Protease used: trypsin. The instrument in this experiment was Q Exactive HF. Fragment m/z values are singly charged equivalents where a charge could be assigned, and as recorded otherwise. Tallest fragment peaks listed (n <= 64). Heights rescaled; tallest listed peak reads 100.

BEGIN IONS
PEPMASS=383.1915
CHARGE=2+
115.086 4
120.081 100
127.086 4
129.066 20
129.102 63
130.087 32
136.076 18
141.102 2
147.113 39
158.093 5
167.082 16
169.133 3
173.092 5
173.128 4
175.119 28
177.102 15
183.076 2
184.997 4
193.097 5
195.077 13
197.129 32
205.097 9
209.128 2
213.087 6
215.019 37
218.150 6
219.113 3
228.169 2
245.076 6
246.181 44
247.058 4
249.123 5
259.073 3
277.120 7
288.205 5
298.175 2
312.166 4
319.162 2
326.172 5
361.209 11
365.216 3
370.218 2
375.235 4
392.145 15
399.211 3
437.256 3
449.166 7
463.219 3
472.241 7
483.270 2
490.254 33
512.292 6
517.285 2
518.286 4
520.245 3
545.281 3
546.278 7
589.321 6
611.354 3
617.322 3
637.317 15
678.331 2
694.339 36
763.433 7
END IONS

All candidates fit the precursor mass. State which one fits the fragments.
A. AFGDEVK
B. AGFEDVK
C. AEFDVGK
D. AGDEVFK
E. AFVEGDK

Best fit: B
How many b and y ions match? 5 for A, 8 for B, 2 for C, 5 for D and 4 for E.

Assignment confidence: 99%
What each peak is: 147.113 y1 | 246.181 y2 | 361.209 y3 | 490.254 y4 | 637.317 y5 | 319.162 y5(2+) | 694.339 y6 | 129.066 b2 | 129.102 y1-18 | 130.087 y1-17 | 228.169 y2-18 | 472.241 y4-18 | 177.102 int. GF-28 | 205.097 int. GF | 245.076 int. ED | 249.123 int. FE-28 | 277.120 int. FE | 392.145 int. FED | 449.166 int. GFED | 120.081 Imm-F